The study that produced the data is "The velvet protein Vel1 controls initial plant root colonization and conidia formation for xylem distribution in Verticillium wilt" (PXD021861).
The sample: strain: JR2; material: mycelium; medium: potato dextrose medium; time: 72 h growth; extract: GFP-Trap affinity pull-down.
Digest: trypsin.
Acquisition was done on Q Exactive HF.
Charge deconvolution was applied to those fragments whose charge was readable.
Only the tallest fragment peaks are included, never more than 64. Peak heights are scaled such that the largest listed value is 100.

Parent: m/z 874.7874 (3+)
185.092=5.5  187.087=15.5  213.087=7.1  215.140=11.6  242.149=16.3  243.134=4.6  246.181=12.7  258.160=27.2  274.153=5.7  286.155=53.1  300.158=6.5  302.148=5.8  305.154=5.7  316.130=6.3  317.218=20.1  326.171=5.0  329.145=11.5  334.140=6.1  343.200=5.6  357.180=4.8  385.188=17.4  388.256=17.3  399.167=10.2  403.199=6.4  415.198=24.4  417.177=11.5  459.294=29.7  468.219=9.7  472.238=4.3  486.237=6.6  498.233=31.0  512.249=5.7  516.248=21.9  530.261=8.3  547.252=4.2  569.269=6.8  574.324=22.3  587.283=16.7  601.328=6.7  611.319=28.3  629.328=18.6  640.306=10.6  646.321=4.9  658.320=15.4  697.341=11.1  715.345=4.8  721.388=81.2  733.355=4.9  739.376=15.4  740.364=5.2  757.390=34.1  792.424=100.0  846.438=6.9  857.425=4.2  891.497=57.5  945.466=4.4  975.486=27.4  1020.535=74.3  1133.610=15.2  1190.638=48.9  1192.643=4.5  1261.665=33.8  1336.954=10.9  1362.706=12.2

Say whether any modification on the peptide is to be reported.
The answer is no.

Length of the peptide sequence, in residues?
Residue count: 25.

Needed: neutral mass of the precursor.
Using (m/z − 1.00728) × 3, the mass is 2621.340 Da.

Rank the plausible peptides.
VWETIQPGFTTTAGLEVAFDAAAVK
ID confidence: confident, 99%

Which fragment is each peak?
y2 (246.181), y3 (317.218), y4 (388.256), y5 (459.294), y6 (574.324), y7 (721.388), y8 (792.424), y9 (891.497), y10 (1020.535), y11 (1133.610), y12 (1190.638), y13 (1261.665), b2 (286.155), b3 (415.198), b4 (516.248), b5 (629.328), b6 (757.390), b4-H2O (498.233), b5-H2O (611.319), b6-H2O (739.376), b6-NH3 (740.364), a2 (258.160), internal TI (215.140), internal IQ (242.149), internal LE (243.134), internal GLE (300.158), internal PGF (302.148), internal WE (316.130), internal DAAA (329.145), internal AFD (334.140), internal TIQ (343.200), internal WET-H2O (399.167), internal PGFT (403.199), internal WET (417.177), internal ETIQ (472.238), internal WETI (530.261)

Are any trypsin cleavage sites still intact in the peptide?
Zero.

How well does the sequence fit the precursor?
The deviation from the calculated m/z of 874.7865 is +1.0 ppm.

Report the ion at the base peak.
m/z 792.424 corresponds to y8, i.e. the last 8 residues (AFDAAAVK), charge 1+.

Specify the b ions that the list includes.
b2, b3, b4, b5 and b6.